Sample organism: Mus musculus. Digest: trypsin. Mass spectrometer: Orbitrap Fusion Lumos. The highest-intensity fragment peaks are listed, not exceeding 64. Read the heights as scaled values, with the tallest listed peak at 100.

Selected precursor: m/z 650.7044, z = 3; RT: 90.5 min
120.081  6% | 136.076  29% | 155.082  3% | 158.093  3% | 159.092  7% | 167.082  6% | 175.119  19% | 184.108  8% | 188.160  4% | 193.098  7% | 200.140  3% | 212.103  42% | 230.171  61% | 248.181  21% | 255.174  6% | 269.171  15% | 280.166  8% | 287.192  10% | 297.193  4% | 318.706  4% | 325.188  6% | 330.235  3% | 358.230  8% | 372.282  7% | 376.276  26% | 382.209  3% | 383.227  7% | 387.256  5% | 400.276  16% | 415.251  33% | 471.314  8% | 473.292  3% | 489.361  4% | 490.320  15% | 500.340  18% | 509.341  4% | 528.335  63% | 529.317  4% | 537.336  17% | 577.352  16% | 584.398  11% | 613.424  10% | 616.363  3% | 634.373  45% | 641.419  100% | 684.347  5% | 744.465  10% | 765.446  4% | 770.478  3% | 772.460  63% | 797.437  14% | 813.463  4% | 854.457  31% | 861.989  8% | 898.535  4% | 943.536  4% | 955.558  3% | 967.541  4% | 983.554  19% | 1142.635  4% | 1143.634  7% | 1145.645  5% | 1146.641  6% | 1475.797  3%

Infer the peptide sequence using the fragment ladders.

Converting the precursor at m/z 650.7044 (3+) to neutral mass gives 1949.091 Da.

The y ladder begins at 19.018 (water plus a proton) and is read from the C-terminus:
y1 376.276: +357.258 = K(+229.16)
y2 490.320: +114.044 = N
y3 577.352: +87.032 = S
y4 634.373: +57.021 = G
y5 797.437: +163.064 = Y
y6 854.457: +57.020 = G
y7 967.541: +113.084 = L/I
What is left from the last y ion to MH+: 982.56 = a gap (residues unknown)

b ions in order from the N-terminus, measured from a proton (1.007):
b1 287.192: +286.185 = G with the terminal +229.16
b2 415.251: +128.059 = Q
b3 528.335: +113.084 = L/I
b4 641.419: +113.084 = L/I
b5 772.460: +131.041 = M
b7 983.554: +211.094 = perhaps N + P (order unknown)

These singly charged ions give only part of the sequence: (+229.16)-GQLLM[211.094]LGYGSNK(+229.16). Each L may be isoleucine.

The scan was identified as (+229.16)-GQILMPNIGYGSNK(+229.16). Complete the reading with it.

Gap 211.094 -> PN (211.096)
Its calculated mass is 1949.081 Da, and the precursor gives 1949.091.

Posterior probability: 0.99
Peak identities: 376.276 = y(1), 490.320 = y(2), 577.352 = y(3), 634.373 = y(4), 797.437 = y(5), 854.457 = y(6), 967.541 = y(7), 287.192 = b(1), 415.251 = b(2), 528.335 = b(3), 641.419 = b(4), 772.460 = b(5), 983.554 = b(7), 473.292 = y(2)-NH3, 616.363 = y(4)-H2O, 387.256 = a(2), 500.340 = a(3), 613.424 = a(4), 744.465 = a(5), 955.558 = a(7), 184.108 = internal-PN-CO, 212.103 = internal-PN, 325.188 = internal-PNI, 382.209 = internal-PNIG, 136.076 = immonium Y, 230.171 = cleaved tag